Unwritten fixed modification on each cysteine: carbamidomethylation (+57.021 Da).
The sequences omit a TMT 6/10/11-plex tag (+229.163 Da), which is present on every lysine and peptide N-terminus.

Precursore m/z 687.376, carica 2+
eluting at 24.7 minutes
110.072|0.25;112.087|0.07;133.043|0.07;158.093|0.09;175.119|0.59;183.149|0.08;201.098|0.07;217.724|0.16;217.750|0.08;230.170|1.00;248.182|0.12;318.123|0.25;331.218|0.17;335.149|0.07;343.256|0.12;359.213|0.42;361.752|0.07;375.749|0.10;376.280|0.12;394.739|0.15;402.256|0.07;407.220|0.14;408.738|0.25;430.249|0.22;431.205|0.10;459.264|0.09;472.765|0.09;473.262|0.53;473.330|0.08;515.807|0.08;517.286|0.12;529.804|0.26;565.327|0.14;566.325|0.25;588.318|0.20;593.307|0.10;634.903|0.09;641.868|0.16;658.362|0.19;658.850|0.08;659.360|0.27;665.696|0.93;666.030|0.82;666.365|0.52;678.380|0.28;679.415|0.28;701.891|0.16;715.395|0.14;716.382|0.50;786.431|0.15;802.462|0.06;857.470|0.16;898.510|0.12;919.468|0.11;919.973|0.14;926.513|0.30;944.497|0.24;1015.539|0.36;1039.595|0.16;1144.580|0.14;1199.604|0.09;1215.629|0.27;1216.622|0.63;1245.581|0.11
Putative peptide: EASAAGPIICR, 0.99
Elemental formula: C55[13C]4H101N16[15N]O18S | Share of listed intensity explained: 43% | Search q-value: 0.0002 | Organism: Rattus norvegicus | Order not fixed by the main ion series: P7-I8
Assignments: 112.087 is imm R-NH3 | 133.043 is imm C(cam) | 158.093 is y(1)-NH3+ | 175.119 is y(1)+ | 230.170 is cleaved tag | 318.123 is y(2)-NH3+ | 331.218 is a(1)+ | 335.149 is y(2)+ | 359.213 is b(1)+ | 402.256 is a(2)+ | 430.249 is b(2)+ | 431.205 is y(3)-NH3+ | 517.286 is b(3)+ | 588.318 is b(4)+ | 658.362 is y(5)+ | 659.360 is b(5)+ | 678.380 is prec-H2O++ | 715.395 is y(6)+ | 716.382 is b(6)+ | 786.431 is y(7)+ | 857.470 is y(8)+ | 926.513 is b(8)+ | 944.497 is y(9)+ | 1015.539 is y(10)+ | 1039.595 is b(9)+

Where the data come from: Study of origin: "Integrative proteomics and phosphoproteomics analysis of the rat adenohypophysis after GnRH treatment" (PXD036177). The sample was obtained from Rattus norvegicus. Recorded for this sample: material: adenohypophysis; multiplexed conditions: negative control and GnRH (gonadorelin) treated. The peptides come from proteins digested with trypsin. Mass spectrometer: Q Exactive HF. Fragmentation method: HCD.